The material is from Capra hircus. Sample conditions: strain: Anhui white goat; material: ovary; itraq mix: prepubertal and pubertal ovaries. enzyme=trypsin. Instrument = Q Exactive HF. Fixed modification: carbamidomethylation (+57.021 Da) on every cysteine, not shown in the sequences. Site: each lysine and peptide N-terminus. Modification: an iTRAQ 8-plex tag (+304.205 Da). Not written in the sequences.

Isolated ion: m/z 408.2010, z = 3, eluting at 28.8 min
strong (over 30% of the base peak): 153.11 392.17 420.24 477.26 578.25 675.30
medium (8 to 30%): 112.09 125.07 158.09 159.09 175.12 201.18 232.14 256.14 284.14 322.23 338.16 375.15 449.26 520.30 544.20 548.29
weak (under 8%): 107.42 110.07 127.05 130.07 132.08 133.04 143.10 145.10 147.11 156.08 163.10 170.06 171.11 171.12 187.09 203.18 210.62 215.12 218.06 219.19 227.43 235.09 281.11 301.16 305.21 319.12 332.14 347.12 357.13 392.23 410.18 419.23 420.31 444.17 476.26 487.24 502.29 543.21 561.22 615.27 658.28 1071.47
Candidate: DGAPWCGR
ID confidence: 0.99
Chemical formula: C45[13C]7H79N16[15N]O15S
Monoisotopic mass: 1221.5867 Da
Error: -4.6 ppm
Share of listed intensity explained: 72%
Observed mass: 1221.581 Da
Identified fragments:
  112.09 immonium R-NH3
  133.04 immonium C(cam)
  158.09 y1-NH3
  159.09 immonium W
  175.12 y1
  215.12 y2-NH3
  218.06 CG internal
  232.14 y2
  256.14 PW-CO internal
  281.11 y4-NH3^2
  284.14 PW internal
  319.12 WC-CO internal
  338.16 y5^2
  347.12 WC internal
  375.15 y3-NH3
  392.17 y3
  420.24 b1
  444.17 PWC internal
  449.26 a2
  477.26 b2
  520.30 a3
  548.29 b3
  561.22 y4-NH3
  578.25 y4
  658.28 y5-NH3
  675.30 y5